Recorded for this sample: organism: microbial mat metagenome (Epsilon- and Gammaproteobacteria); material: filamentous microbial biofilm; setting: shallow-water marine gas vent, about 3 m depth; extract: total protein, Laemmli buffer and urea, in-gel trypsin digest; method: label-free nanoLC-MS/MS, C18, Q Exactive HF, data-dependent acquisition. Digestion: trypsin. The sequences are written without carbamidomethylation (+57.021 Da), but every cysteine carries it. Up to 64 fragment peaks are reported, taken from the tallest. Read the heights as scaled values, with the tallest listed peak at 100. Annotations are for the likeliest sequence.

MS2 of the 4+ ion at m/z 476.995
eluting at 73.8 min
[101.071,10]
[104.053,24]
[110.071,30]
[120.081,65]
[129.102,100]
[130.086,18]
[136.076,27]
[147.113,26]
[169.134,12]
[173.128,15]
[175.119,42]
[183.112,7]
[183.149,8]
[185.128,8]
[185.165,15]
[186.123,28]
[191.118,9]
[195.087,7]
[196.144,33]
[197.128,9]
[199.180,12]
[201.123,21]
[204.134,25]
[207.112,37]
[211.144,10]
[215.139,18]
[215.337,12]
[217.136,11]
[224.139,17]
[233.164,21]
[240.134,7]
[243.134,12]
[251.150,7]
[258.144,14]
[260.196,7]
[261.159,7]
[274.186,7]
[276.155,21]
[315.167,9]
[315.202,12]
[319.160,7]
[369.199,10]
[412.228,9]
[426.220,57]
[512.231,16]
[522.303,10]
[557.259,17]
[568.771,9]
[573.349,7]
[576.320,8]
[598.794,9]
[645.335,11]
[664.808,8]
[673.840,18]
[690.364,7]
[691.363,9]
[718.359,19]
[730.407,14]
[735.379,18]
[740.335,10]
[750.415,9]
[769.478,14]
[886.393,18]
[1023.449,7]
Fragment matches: y4 (426.220), y1 (175.119), imm(H) (110.071), b2 (186.123), imm(M) (104.053), y13²⁺ (673.840), y9 (886.393), y5 (557.259), y10²⁺ (512.231), imm(Q) (101.071), y3 (369.199), b3 (315.167), y11²⁺ (568.771), y10 (1023.449)
Peptide call: GKELMPLLHGGSQMGGHR
Chance of being right: 0.99
Lower-ranked matches: none found
Elemental formula: C80H133N27O23S2 | Monoisotopic mass: 1903.9509 Da | Cleavages seen: 10 of 17 | Residues whose order the peaks leave open: G1-K2, L4-M5, P6-L7, G10-Q13, G16-H17